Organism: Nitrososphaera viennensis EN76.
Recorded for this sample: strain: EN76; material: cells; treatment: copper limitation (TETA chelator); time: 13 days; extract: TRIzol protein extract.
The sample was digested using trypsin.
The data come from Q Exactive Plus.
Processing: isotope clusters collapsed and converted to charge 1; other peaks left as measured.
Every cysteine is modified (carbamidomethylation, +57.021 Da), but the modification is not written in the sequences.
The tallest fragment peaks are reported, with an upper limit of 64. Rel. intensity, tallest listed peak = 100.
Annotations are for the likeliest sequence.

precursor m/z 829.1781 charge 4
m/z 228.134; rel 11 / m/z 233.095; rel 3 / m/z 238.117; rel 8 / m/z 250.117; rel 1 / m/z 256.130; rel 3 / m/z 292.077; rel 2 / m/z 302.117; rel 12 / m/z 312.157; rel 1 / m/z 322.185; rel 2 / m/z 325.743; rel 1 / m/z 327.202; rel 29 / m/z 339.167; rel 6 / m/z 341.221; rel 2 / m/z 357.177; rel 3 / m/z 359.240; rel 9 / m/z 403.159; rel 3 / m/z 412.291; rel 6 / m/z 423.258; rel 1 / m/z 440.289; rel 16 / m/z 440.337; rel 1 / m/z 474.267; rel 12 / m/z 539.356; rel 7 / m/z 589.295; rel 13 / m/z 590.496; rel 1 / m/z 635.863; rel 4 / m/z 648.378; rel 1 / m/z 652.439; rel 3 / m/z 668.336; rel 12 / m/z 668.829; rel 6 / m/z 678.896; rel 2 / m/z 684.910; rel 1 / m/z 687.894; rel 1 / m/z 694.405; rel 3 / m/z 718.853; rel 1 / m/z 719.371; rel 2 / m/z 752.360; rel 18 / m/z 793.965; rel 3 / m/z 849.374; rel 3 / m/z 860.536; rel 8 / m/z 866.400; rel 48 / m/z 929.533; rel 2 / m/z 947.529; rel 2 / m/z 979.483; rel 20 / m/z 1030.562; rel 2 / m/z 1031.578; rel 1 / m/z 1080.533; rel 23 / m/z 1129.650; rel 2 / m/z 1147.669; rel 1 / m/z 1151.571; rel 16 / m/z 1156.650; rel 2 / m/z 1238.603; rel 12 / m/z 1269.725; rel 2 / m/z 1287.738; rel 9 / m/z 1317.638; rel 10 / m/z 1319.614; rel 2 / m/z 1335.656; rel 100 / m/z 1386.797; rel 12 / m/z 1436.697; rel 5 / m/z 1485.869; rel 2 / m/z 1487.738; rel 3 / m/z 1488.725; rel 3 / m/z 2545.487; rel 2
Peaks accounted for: int LN 228.134, int TM 233.095, int PSA-H2O 238.117, int PSA 256.130, int MC 292.077, int LAH 322.185, b3+ 327.202, int LNL 341.221, int TPSA 357.177, y3+ 359.240, a4+ 412.291, b4-NH3+ 423.258, b4+ 440.289, y4+ 474.267, b5+ 539.356, y5+ 589.295, b13-NH3++ 635.863, b6+ 652.439, y12++ 668.336, b14-H2O++ 684.910, y13++ 718.853, y6+ 752.360, b16++ 793.965, y7-NH3+ 849.374, b8+ 860.536, y7+ 866.400, y8+ 979.483, y9+ 1080.533, y10+ 1151.571, y11+ 1238.603, b13-H2O+ 1269.725, b13+ 1287.738, y12-H2O+ 1317.638, y12+ 1335.656, b14+ 1386.797, y13+ 1436.697, b15+ 1485.869
Ranking: {"VLNLVLAHPSVGSVVTMCTPSATLNYDDLAR": "very strong"}
Elemental formula: C144H237N39O46S2; Calculated monoisotopic mass: 3312.6846 Da; Precursor mass error: -0.4 ppm; Bond coverage: 20 of 30; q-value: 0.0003; Organism: Nitrososphaera viennensis; Residues whose order the peaks leave open: V1-N3, A7-H8, P9-S13, M17-C18, L29-R31